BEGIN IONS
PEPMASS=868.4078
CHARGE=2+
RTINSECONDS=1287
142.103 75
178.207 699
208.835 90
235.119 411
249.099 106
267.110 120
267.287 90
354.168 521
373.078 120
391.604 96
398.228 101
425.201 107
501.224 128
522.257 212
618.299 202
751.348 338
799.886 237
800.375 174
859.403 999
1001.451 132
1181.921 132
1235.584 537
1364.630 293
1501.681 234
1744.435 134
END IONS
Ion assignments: 425.201 y4; 522.257 y5 +P; 1235.584 y11; 618.299 y11 2+; 1364.630 y12 +E; 1501.681 y13 +H; 751.348 y13 2+; 799.886 y14 2+ +P; 235.119 b2 +HP; 501.224 b4 +HE; 1001.451 b8; 354.168 b3-H2O; 859.403 precursor-H2O 2+; 249.099 int. HE-H2O; 267.110 int. HE
Top hit: HPHEPHEHGRPPPPD
Confidence: very high
Monoisotopic mass: 1734.7975 Da
Matched intensity: 73%
Cleavages seen: 7 of 14
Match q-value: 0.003
Order not shown by the fragments: P5-H8, G9-R10, P12-D15

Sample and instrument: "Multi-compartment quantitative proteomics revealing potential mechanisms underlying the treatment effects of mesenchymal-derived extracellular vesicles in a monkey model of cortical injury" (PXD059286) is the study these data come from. Species: Macaca mulatta. Experimental condition: material: depleted plasma; health: cortical injury of primary motor cortex; time: 14 days after injury (before second infusion). Protease for the digest: trypsin. Precursors were fragmented using HCD; instrument: Orbitrap Fusion Lumos.